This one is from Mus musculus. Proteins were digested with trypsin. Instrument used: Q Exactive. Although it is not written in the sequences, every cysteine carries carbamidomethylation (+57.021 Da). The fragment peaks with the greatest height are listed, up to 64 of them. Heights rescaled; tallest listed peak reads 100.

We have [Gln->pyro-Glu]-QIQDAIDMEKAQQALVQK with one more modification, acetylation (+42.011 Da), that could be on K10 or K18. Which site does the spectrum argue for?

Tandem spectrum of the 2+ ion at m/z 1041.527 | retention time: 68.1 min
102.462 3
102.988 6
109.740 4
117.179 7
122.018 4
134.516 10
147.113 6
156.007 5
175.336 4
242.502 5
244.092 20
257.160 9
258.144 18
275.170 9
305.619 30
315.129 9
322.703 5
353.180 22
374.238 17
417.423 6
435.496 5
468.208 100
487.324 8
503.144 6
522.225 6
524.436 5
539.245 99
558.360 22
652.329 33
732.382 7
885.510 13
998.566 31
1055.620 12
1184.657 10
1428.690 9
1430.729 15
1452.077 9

Evidence: y3 at 374.238, y5 at 558.360 and y8 at 885.510. Fits K10. Does not fit K18. It is on K10, making the peptide [Gln->pyro-Glu]-QIQDAIDMEK[Acetyl]AQQALVQK.

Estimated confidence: 99%
Identified fragments: b4 = 468.208, b5 = 539.245, b6 = 652.329, b3 = 353.180, y5 = 558.360, internal QD = 244.092, y2-NH3 = 258.144, y3 = 374.238, y12 = 1430.729, y8 = 885.510, y9 = 1055.620, y10 = 1184.657, y2 = 275.170, internal QDA = 315.129, y2-H2O = 257.160, y4 = 487.324, y1 = 147.113, b5-NH3 = 522.225